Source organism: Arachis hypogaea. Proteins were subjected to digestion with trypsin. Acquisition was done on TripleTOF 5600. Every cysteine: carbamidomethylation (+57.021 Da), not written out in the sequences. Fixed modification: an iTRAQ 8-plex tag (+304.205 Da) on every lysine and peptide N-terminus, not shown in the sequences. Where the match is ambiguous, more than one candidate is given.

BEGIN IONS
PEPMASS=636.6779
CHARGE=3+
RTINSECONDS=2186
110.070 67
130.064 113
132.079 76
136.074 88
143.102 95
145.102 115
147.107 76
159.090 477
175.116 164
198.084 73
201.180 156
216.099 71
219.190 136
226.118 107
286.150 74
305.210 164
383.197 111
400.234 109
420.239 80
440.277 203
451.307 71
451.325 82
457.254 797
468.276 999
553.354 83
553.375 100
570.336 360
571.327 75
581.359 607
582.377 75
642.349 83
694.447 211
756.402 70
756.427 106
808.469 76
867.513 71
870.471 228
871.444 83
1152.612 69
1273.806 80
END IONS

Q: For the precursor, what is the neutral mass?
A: Take the m/z, subtract 1.00728, multiply what remains by 3, and you get 1907.012 Da.

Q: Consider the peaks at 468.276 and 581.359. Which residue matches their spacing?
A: The gap amounts to 113.083; the matching residue is leucine or isoleucine (L/I) at residue mass 113.084.

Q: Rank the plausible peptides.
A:
- YLINTENWLGPQR 99%

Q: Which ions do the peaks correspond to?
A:
175.116 y1
400.234 y3
457.254 y4
570.336 y5
756.427 y6
870.471 y7
468.276 b1
581.359 b2
694.447 b3
1152.612 b7
286.150 y2-NH3
383.197 y3-NH3
440.277 a1
553.375 a2
216.099 internal-NT
226.118 internal-PQ
136.074 imm Y
159.090 imm W

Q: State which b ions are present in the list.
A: b1, b2, b3 and b7.